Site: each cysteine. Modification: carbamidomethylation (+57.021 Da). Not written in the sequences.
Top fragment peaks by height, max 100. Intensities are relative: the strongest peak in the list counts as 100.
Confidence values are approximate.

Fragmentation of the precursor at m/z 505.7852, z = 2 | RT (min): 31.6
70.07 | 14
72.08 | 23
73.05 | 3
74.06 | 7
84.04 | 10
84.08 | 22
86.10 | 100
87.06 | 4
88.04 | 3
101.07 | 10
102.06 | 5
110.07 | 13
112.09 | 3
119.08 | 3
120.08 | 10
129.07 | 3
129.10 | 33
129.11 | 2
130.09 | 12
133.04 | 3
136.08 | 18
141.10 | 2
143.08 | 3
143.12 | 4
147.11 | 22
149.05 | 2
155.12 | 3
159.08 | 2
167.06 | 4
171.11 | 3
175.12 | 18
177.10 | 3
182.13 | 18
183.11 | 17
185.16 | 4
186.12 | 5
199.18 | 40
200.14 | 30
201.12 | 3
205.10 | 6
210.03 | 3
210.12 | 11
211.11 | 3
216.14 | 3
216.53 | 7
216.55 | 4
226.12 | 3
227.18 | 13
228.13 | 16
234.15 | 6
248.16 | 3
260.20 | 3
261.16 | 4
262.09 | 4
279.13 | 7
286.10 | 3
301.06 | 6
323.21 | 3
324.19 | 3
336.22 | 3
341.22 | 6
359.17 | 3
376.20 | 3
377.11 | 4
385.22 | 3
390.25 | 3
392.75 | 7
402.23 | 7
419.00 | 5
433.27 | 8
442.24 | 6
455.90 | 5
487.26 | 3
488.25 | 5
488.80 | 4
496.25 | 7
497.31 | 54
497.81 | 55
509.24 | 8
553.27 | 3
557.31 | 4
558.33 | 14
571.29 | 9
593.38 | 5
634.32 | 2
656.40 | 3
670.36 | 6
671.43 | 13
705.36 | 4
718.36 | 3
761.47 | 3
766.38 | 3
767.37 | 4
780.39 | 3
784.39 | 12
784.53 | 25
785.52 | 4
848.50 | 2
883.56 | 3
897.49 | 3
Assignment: LLNVEGHTK (0.99)
Modifications: none; Precursor error: +0.2 ppm; Share of listed intensity explained: 40%; Bonds covered: 8 of 8; Neutral mass: 1009.556 Da; Order not fixed by the main ion series: none
Peak labels: 72.08: Imm-V | 74.06: Imm-T | 84.04: Imm-E-18 | 84.08: Imm-K-17 | 86.10: Imm-L/I | 87.06: Imm-N | 102.06: Imm-E | 110.07: Imm-H | 129.10: y1-18 | 130.09: y1-17 | 147.11: y1 | 199.18: a2 | 227.18: b2 | 248.16: y2 | 323.21: b3-18 | 324.19: b3-17 | 341.22: b3 | 385.22: y3 | 442.24: y4 | 553.27: y5-18 | 571.29: y5 | 670.36: y6 | 766.38: y7-18 | 767.37: y7-17 | 784.39: y7 | 897.49: y8

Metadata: Peptides were generated by digestion with trypsin. Fragmentation: HCD; instrument: Q Exactive HF-X.